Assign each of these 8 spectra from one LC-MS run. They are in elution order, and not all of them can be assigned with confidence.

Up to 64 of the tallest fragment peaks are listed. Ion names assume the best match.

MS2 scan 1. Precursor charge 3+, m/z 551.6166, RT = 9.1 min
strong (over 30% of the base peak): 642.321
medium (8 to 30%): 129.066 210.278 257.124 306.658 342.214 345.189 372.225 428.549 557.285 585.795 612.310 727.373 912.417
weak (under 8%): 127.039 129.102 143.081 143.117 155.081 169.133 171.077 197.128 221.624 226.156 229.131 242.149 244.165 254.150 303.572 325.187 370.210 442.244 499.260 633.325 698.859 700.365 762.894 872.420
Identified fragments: 642.32 y11(2+), 428.55 y11(3+), 698.86 y12(2+) +L, 762.89 y13(2+) +Q, 257.12 b2 +QQ, 370.21 b3 +L, 129.10 y1-18, 633.33 y11-18(2+), 229.13 a2, 342.21 a3
Peptide call: QQLQMEVKM[+15.9949]LSSSK 0.35; else QQLQM[+15.9949]EVKMLSSSK 0.25

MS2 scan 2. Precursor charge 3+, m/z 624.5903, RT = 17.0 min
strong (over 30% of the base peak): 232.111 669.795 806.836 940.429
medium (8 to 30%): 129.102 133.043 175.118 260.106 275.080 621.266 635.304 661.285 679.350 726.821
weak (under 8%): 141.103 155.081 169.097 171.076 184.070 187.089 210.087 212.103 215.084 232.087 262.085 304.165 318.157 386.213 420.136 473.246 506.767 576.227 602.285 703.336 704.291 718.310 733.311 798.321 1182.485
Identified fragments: 175.12 y1 +R, 635.30 y5, 318.16 y5(2+), 621.27 y11(2+), 669.80 y12(2+) +P, 726.82 y13(2+) +N, 806.84 y14(2+) +C[+57.0215], 260.11 b2 +C[+57.0215]V, 420.14 b3 +C[+57.0215], 733.31 y6-17, 661.29 y12-17(2+), 718.31 y13-17(2+), 798.32 y14-17(2+), 133.04 a1, 232.11 a2, 155.08 int(PG), 212.10 int(NP), 275.08 int(C[+57.0215]N)
Peptide call: C[+57.0215]VC[+57.0215]NPGFTGEDC[+57.0215]GSRR 0.90
Bonds covered: 6 of 15

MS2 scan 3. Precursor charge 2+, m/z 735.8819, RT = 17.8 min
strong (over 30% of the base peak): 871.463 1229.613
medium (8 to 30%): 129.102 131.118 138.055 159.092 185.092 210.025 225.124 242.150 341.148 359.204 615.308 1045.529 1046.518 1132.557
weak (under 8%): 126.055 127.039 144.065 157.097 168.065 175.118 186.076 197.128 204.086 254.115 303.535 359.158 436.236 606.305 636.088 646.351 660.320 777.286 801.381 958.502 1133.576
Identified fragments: 175.12 y1 +R, 359.20 y3 +PS, 646.35 y6 +STV, 871.46 y8 +PQ, 436.24 y8(2+), 958.50 y9 +S, 1045.53 y10 +S, 1132.56 y11 +S, 1229.61 y12 +P, 615.31 y12(2+), 242.15 b2 +LQ, 606.31 y12-18(2+), 225.12 b2-17, 157.10 int(PS-28), 185.09 int(PS), 197.13 int(VP), 359.16 int(PSSS)
Peptide call: LQPSSSPQSTVPSR 0.99
Bonds covered: 8 of 13

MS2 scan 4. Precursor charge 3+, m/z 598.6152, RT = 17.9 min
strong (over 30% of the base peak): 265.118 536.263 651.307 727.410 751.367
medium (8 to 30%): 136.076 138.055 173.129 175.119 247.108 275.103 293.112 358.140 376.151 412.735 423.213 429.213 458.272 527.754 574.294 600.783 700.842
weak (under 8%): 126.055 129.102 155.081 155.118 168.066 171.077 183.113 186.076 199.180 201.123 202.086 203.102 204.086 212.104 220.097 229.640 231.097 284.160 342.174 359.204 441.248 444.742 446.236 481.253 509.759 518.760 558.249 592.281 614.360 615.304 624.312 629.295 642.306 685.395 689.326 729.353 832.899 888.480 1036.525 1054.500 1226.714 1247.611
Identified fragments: 175.12 y1 +R, 359.20 y3 +PS, 446.24 y4 +S, 574.29 y6 +GA, 689.33 y7 +D, 423.21 y8(2+) +R, 536.26 y10(2+) +PE, 600.78 y11(2+) +E, 651.31 y12(2+) +T, 700.84 y13(2+) +V, 751.37 y14(2+) +T, 832.90 y15(2+) +Y, 293.11 b2 +EY, 342.17 y3-17, 429.21 y4-17, 1054.50 y10-17, 527.75 y10-17(2+), 642.31 y12-18(2+), 275.10 b2-18, 376.15 b3-18, 265.12 a2, 173.13 int(TV-28), 183.11 int(TV-18), 201.12 int(TV), 203.10 int(TE-28), 231.10 int(TE), 136.08 immonium Y
Peptide call: EYTVTEPERDGASPSR 0.99
Bonds covered: 12 of 15

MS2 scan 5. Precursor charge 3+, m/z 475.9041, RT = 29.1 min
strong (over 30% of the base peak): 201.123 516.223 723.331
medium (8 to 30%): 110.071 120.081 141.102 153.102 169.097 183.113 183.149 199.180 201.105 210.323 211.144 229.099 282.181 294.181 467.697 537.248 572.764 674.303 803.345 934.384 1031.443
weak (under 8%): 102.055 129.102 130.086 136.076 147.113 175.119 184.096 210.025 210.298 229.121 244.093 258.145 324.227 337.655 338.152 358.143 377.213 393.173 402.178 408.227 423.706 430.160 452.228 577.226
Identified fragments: 175.12 y1 +R, 377.21 y3 +TT, 537.25 y4 +C[+57.0215], 674.30 y5 +H, 337.66 y5(2+), 803.35 y6 +E, 402.18 y6(2+), 934.38 y7 +M, 467.70 y7(2+), 1031.44 y8 +P, 516.22 y8(2+), 572.76 y9(2+) +I, 452.23 y11(3+) +PL, 169.10 b2 +AP, 282.18 b3 +L, 393.17 y6-18(2+), 141.10 a2, 183.15 int(PL-28), 201.11 int(PM-28), 211.14 int(PL), 229.10 int(PM), 324.23 int(PLI), 358.14 int(PME), 102.06 immonium E, 110.07 immonium H
Peptide call: APLIPMEHC[+57.0215]TTR 0.99
Bonds covered: 10 of 11

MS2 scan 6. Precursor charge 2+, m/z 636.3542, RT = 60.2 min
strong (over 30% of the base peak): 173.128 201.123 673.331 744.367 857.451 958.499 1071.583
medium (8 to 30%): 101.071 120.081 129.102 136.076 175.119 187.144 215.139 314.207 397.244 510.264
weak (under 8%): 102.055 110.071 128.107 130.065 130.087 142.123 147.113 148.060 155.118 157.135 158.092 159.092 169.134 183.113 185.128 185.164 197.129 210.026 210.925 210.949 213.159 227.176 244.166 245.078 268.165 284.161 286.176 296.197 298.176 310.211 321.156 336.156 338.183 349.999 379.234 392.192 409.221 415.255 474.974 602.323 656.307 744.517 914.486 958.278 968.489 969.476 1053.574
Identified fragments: 175.12 y1 +R, 338.18 y2 +Y, 409.22 y3 +A, 510.26 y4 +T, 673.33 y5 +Y, 744.37 y6 +A, 857.45 y7 +L, 958.50 y8 +T, 1071.58 y9 +L, 201.12 b2 +TV, 314.21 b3 +L, 415.26 b4 +T, 158.09 y1-17, 321.16 y2-17, 392.19 y3-17, 656.31 y5-17, 1053.57 y9-18, 183.11 b2-18, 296.20 b3-18, 397.24 b4-18, 173.13 a2, 157.14 int(LA-28), 185.13 int(LA), 185.16 int(VL-28), 187.14 int(LT-28), 197.13 int(LT-18), 213.16 int(VL), 215.14 int(LT), 268.17 int(TLA-18), 286.18 int(TLA), 336.16 int(AYT), 136.08 immonium Y
Peptide call: TVLTLAYTAYR 0.99
Bonds covered: 9 of 10

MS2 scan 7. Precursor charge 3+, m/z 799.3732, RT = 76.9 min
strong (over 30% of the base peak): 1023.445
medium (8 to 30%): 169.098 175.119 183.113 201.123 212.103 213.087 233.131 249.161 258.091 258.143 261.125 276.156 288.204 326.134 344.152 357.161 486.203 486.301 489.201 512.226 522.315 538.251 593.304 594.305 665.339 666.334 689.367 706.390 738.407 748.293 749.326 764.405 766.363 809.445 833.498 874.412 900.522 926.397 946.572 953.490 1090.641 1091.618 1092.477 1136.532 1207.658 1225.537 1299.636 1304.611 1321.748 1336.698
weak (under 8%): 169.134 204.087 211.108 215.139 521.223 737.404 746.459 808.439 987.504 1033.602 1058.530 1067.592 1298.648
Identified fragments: 276.16 y2 +EK, 538.25 y4 +FD, 766.36 y6 +VE, 926.40 y7 +C[+57.0215], 1023.45 y8 +P, 512.23 y8(2+), 1136.53 y9 +L, 1304.61 y11 +PA, 344.15 b3 +EVD, 749.33 b6 +YLE, 1092.48 b9 +TQN, 258.14 y2-18, 521.22 y4-17, 211.11 b2-18, 326.13 b3-18, 489.20 b4-18, 201.12 a2, 357.16 int(PC[+57.0215]V), 486.20 int(PC[+57.0215]VE), 748.29 int(PC[+57.0215]VEFD)
Peptide call: EVDYLETQNPALPC[+57.0215]VEFDEK 0.90
Bonds covered: 9 of 19

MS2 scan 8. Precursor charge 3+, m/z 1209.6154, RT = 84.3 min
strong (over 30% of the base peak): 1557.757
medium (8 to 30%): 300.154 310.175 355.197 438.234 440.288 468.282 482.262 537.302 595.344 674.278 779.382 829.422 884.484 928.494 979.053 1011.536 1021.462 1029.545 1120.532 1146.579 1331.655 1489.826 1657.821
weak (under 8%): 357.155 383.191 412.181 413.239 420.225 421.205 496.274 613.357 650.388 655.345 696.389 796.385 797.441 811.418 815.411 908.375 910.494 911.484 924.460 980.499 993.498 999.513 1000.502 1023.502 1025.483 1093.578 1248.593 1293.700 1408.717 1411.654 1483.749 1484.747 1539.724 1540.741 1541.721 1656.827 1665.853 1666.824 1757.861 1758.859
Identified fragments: 310.18 y2 +YK, 438.23 y3 +Q, 537.30 y4 +V, 650.39 y5 +I, 884.48 y7 +SF, 999.51 y8 +D, 1146.58 y9 +F, 1331.66 y11 +GQ, 1557.76 y13 +PE, 779.38 y13(2+), 1656.83 y14 +V, 1757.86 y15 +T, 300.15 b3 +LGE, 413.24 b4 +L, 613.36 b6 +TV, 829.42 b8 +TD, 928.49 b9 +V, 1029.55 b10 +T, 1483.75 b15, 420.23 y3-18, 421.21 y3-17, 1540.74 y13-17, 496.27 b5-18, 595.34 b6-18, 696.39 b7-18, 811.42 b8-18, 910.49 b9-18, 1011.54 b10-18, 1408.72 b14-18, 1665.85 b17-18, 383.19 int(VPEG), 412.18 int(PEGQ), 674.28 int(PEGQFD), 1484.75 b15+i, 1657.82 y14+i, 1758.86 y15+i
Peptide call: LGELTVTDVTPNSVGLSWTVPEGQFDSFIVQYK 0.99
Bonds covered: 18 of 32

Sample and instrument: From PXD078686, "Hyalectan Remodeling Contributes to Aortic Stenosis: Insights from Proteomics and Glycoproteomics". The sample analysed here came from Homo sapiens. Sample conditions: material: aortic valve leaflet; extract: 4 M guanidine hydrochloride extract (core matrisome), deglycosylated. The proteins were cleaved with trypsin. Fragmentation: HCD; instrument: Q Exactive HF.